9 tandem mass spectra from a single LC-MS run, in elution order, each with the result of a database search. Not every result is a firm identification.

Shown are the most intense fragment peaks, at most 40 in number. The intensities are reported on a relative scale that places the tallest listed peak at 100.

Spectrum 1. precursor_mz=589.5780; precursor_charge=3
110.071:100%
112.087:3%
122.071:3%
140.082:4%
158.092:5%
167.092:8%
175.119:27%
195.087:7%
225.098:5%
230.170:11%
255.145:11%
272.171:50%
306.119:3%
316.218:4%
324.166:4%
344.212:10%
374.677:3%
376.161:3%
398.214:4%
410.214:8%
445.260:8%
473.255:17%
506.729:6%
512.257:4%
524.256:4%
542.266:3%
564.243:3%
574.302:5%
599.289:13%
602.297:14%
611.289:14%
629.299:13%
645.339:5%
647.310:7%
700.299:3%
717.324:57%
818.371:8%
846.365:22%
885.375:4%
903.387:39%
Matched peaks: 175.119 y1 +R, 272.171 y2 +P, 344.212 b1 +(tmt)-N, 473.255 b2 +E, 602.297 b3 +E, 717.324 b4 +D, 846.365 b5 +E, 903.387 b6 +G, 564.243 b8^2+ +HS, 158.092 y1-17, 255.145 y2-17, 542.266 y5-98, 629.299 y6-98, 700.299 b4-17, 885.375 b6-18, 316.218 a1, 445.260 a2, 574.302 a3, 818.371 a5, 167.092 internal GH-28, 195.087 internal GH, 225.098 internal HS, 110.071 imm H, 112.087 imm R-17, 230.170 tag ion
Best candidate: (tmt)-NEEDEGHSNSS(ph)PR (very likely)
Cleavages seen: 9 of 12

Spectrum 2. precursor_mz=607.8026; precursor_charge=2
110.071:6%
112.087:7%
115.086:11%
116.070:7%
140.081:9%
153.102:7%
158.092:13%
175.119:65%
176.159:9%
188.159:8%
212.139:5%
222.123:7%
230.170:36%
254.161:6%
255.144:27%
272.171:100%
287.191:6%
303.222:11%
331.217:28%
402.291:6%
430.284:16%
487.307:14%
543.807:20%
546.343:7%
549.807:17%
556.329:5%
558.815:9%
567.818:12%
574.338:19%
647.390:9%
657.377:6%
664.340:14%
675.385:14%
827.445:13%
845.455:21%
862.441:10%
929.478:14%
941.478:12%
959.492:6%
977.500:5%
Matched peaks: 175.119 y1 +R, 272.171 y2 +P, 331.217 b1 +(tmt)-T, 430.284 b2 +V, 487.307 b3 +G, 574.338 b4 +S, 675.385 b5 +T, 158.092 y1-17, 254.161 y2-18, 255.144 y2-17, 556.329 b4-18, 657.377 b5-18, 845.455 b7-98, 303.222 a1, 402.291 a2, 546.343 a4, 647.390 a5, 558.815 precursor-98^2+, 112.087 imm R-17, 230.170 tag ion
Best candidate: (tmt)-TVGSTST(ph)PR (very likely)
Cleavages seen: 7 of 8

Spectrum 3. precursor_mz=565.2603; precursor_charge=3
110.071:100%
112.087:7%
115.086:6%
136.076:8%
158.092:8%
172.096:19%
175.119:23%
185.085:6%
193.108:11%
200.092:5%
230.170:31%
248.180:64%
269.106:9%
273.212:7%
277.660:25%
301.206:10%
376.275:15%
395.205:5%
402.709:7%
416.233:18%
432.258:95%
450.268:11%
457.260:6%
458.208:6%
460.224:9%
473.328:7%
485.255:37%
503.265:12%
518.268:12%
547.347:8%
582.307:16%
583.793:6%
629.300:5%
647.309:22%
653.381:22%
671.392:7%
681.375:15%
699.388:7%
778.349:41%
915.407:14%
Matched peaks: 175.119 y1 +R, 518.268 y4 +QQS, 647.309 y5 +E, 778.349 y6 +M, 915.407 y7 +H, 458.208 y7^2+, 301.206 b1 +(tmt)-A, 416.233 b2 +D, 158.092 y1-17, 629.300 y5-18, 485.255 b3-98, 582.307 b4-98, 681.375 b5-98, 273.212 a1, 269.106 internal HM, 110.071 imm H, 112.087 imm R-17, 230.170 tag ion
Best candidate: (tmt)-ADS(ph)PVHMEQQSR (very likely)
Cleavages seen: 7 of 11

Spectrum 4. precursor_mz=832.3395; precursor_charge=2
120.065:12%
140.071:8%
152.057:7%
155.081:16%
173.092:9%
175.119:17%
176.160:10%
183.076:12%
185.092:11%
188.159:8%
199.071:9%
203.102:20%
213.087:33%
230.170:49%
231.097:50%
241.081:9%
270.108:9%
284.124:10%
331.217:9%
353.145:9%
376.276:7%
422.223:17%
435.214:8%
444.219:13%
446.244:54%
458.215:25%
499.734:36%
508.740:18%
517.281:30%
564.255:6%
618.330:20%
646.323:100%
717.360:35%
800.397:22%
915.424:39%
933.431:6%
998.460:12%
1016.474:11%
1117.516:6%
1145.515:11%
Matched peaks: 120.065 y1 +T, 331.217 b1 +(tmt)-T, 446.244 b2 +D, 517.281 b3 +A, 646.323 b4 +E, 717.360 b5 +A, 231.097 y2-18, 800.397 b6-98, 915.424 b7-98, 1016.474 b8-98, 1145.515 b9-98, 618.330 a4, 155.081 internal AT-18, 173.092 internal AT, 230.170 tag ion
Best candidate: (tmt)-TDAEAT(ph)DTEATET (likely) or (tmt)-TDAEATDT(ph)EATET (long shot)
Same sequence; the site is what is uncertain.

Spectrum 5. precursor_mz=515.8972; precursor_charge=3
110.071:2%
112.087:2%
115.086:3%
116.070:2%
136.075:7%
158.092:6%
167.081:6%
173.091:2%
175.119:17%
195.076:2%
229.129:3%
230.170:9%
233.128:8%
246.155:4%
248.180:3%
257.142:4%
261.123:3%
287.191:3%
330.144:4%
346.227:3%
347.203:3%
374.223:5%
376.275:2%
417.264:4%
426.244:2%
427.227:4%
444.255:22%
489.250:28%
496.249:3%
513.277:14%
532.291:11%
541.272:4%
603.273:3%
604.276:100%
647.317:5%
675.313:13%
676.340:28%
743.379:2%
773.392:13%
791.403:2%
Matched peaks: 175.119 y1 +R, 246.155 y2 +A, 347.203 y3 +T, 444.255 y4 +P, 287.191 b1 +(tmt)-G, 374.223 b2 +S, 489.250 b3 +D, 604.276 b4 +D, 675.313 b5 +A, 158.092 y1-17, 229.129 y2-17, 426.244 y4-18, 427.227 y4-17, 513.277 y5-98, 257.142 y5-98^2+, 676.340 y6-98, 773.392 y7-98, 346.227 a2, 647.317 a5, 173.091 internal TA, 233.128 internal PY-28, 261.123 internal PY, 112.087 imm R-17, 136.075 imm Y, 230.170 tag ion
Best candidate: (tmt)-GSDDAPYS(ph)PTAR (near certain)
Cleavages seen: 9 of 11

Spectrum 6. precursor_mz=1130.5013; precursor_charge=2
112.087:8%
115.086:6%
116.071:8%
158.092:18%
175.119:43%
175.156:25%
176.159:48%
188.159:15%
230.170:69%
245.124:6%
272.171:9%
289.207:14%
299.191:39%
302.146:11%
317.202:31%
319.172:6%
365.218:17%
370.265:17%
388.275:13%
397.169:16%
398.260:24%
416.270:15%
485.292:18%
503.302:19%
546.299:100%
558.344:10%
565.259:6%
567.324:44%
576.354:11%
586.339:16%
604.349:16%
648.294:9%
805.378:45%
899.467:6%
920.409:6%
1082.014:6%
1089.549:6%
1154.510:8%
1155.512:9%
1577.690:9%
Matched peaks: 175.119 y1 +R, 319.172 y3 +GS, 546.299 y6 +GAV, 805.378 y9 +SGD, 920.409 y10 +D, 317.202 b1 +(tmt)-S, 416.270 b2 +V, 503.302 b3 +S, 604.349 b4 +T, 158.092 y1-17, 245.124 y2-17, 302.146 y3-17, 398.260 b2-18, 485.292 b3-18, 586.339 b4-18, 899.467 b7-98, 289.207 a1, 388.275 a2, 576.354 a4, 112.087 imm R-17, 230.170 tag ion
Best candidate: (tmt)-SVSTPS(ph)EAGSQDSGDGAVGSR (likely) or (tmt)-SVSTPSEAGS(ph)QDSGDGAVGSR (long shot) or (tmt)-SVST(ph)PSEAGSQDSGDGAVGSR (long shot)
Same sequence; the site is what is uncertain.

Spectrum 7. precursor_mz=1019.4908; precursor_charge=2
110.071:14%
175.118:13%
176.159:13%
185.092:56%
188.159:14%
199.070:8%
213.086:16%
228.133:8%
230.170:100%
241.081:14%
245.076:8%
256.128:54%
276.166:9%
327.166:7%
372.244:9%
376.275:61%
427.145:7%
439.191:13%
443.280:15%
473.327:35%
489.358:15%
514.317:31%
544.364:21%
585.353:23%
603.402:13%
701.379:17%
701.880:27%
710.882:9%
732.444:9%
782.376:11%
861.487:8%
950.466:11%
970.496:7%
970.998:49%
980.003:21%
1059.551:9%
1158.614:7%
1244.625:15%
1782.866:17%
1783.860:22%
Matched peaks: 376.275 y1 +K(tmt), 489.358 y2 +L, 603.402 y3 +N, 732.444 y4 +E, 861.487 y5 +E, 185.092 b2 +(ac)-AA, 256.128 b3 +A, 327.166 b4 +A, 782.376 b8, 1059.551 y7-98, 1158.614 y8-98, 701.379 y10-98^2+, 950.466 b10-98, 228.133 a3, 970.496 precursor-98^2+, 230.170 tag ion, 701.880 y10-98^2+ 13C
Best candidate: (ac)-AAAAPDSRVS(ph)EEENLK(tmt) (near certain)
Cleavages seen: 9 of 15

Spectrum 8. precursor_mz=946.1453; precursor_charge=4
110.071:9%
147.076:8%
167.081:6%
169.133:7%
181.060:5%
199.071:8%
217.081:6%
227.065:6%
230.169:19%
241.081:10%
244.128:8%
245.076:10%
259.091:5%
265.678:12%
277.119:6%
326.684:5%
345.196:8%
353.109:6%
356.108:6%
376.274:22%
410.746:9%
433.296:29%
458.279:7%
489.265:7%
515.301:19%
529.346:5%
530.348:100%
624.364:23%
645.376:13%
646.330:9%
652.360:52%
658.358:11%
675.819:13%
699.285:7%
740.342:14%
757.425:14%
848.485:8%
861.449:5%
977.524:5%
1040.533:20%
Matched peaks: 376.274 y1 +K(tmt), 433.296 y2 +G, 530.348 y3 +P, 265.678 y3^2+, 645.376 y4 +D, 861.449 y6 +SE, 345.196 b1 +(tmt)-D, 458.279 b2 +L, 515.301 b3 +G, 652.360 b4 +H, 326.684 b4^2+, 848.485 b6 +PV, 977.524 b7 +E, 489.265 b7^2+, 675.819 b10^2+ +EED, 740.342 b11^2+ +E, 624.364 a4, 199.071 internal ES-18, 217.081 internal ES, 227.065 internal ED-18, 241.081 internal EE-18, 245.076 internal ED, 259.091 internal EE, 699.285 internal PVEEED, 110.071 imm H, 230.169 tag ion
Best candidate: (tmt)-DLGHPVEEEDELES(ph)GDQEDEDDESEDPGK(tmt) (very likely) or (tmt)-DLGHPVEEEDELESGDQEDEDDES(ph)EDPGK(tmt) (long shot)
Same sequence; the site is what is uncertain.
Cleavages seen: 13 of 28

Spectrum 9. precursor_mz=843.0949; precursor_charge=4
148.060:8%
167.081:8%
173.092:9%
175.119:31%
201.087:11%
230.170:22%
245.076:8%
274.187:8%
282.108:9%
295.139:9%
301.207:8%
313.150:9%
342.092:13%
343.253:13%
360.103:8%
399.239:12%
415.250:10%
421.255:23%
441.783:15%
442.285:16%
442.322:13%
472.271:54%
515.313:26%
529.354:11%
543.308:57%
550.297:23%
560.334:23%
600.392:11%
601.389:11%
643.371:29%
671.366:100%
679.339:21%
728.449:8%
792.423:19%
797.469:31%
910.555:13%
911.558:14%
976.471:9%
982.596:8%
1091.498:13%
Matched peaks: 175.119 y1 +R, 274.187 y2 +V, 421.255 y3 +F, 550.297 y4 +E, 679.339 y5 +E, 792.423 y6 +L, 301.207 b1 +(tmt)-A, 415.250 b3 +GG, 472.271 b4 +G, 543.308 b5 +A, 671.366 b6 +Q, 976.471 y8-98, 1091.498 y9-98, 515.313 a5, 643.371 a6, 173.092 internal TA, 245.076 internal DE, 342.092 internal DED-18, 360.103 internal DED, 230.170 tag ion
Best candidate: (tmt)-AGGGAQPS(ph)QTATGDPSDEDEDS(ph)DLEEFVR (toss-up) or (tmt)-AGGGAQPSQTATGDPS(ph)DEDEDS(ph)DLEEFVR (long shot) or (tmt)-AGGGAQPSQT(ph)ATGDPSDEDEDS(ph)DLEEFVR (long shot) or (tmt)-AGGGAQPSQTAT(ph)GDPSDEDEDS(ph)DLEEFVR (long shot)
Same sequence; the site is what is uncertain.

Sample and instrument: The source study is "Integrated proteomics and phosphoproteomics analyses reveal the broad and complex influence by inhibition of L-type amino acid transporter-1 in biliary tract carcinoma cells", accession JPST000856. Material from Homo sapiens was analysed. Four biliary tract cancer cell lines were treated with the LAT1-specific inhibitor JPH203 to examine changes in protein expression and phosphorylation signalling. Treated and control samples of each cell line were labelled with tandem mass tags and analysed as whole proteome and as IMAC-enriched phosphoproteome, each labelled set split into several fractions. Conditions of this sample: strain: KKU-100; material: biliary tract cancer cells; extract: IMAC phosphopeptide enrichment. The peptides come from proteins digested with trypsin. MS used: Q Exactive.